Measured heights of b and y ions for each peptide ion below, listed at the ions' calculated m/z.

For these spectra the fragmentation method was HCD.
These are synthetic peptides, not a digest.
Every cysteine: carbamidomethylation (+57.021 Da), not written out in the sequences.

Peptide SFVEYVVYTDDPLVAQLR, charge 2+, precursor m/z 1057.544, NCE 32
175.119(50) <y1>
235.108(280) <b2>
334.176(140) <b3>
463.219(210) <b4>
487.299(270) <y4>
586.367(40) <y5>
626.282(200) <b5>
725.350(170) <b6>
796.504(1000) <y7>
911.531(190) <y8>
1026.558(170) <y9>
1127.605(340) <y10>
1290.669(480) <y11>
1389.737(390) <y12>
1488.806(150) <y13>

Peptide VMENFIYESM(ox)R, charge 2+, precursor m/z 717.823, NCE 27
175.119(40) <y1>
231.116(350) <b2>
322.154(30) <y2>
360.159(100) <b3>
409.186(190) <y3>
474.202(80) <b4>
538.229(260) <y4>
602.769(20) <y9^2+>
621.270(170) <b5>
668.289(40) <y10^2+>
701.292(1000) <y5>
734.354(50) <b6>
814.376(630) <y6>
961.445(280) <y7>
1075.488(290) <y8>
1204.530(380) <y9>
1335.571(40) <y10>

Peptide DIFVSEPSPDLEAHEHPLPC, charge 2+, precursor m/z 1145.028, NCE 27
179.048(20) <y1>
229.118(180) <b2>
276.101(520) <y2>
376.187(720) <b3>
389.185(20) <y3>
475.255(320) <b4>
486.238(150) <y4>
562.287(80) <b5>
623.297(30) <y5>
691.330(70) <b6>
707.825(50) <y12^2+>
751.341(20) <y13^2+>
752.340(20) <y6>
799.867(550) <y14^2+>
864.388(60) <y15^2+>
889.398(40) <y7>
902.413(30) <b16^2+>
907.904(200) <y16^2+>
950.939(30) <b17^2+>
957.439(120) <y17^2+>
960.436(80) <y8>
1007.481(250) <b18^2+>
1030.973(170) <y18^2+>
1056.008(30) <b19^2+>
1087.494(40) <b10>
1089.478(40) <y9>
1202.562(60) <y10>
1414.642(170) <y12>
1501.674(60) <y13>
1598.727(1000) <y14>
1666.760(20) <b15>
1727.769(70) <y15>
1803.818(70) <b16>
1814.801(200) <y16>

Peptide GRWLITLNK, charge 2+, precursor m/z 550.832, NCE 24
147.113(480) <y1>
214.130(140) <b2>
261.156(590) <y2>
374.240(180) <y3>
475.287(330) <y4>
513.293(130) <b4>
588.372(110) <y5>
626.377(600) <b5>
727.425(410) <b6>
840.509(1000) <b7>
887.535(150) <y7>
954.552(700) <b8>

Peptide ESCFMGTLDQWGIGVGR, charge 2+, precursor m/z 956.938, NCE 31
175.119(70) <y1>
217.082(10) <b2>
232.140(390) <y2>
331.209(70) <y3>
377.113(260) <b3>
388.230(620) <y4>
501.314(100) <y5>
524.181(120) <b4>
558.336(540) <y6>
655.221(40) <b5>
744.415(270) <y7>
813.291(10) <b7>
872.474(350) <y8>
987.501(510) <y9>
1100.585(330) <y10>
1201.632(220) <y11>
1258.654(1000) <y12>
1389.694(380) <y13>
1536.763(140) <y14>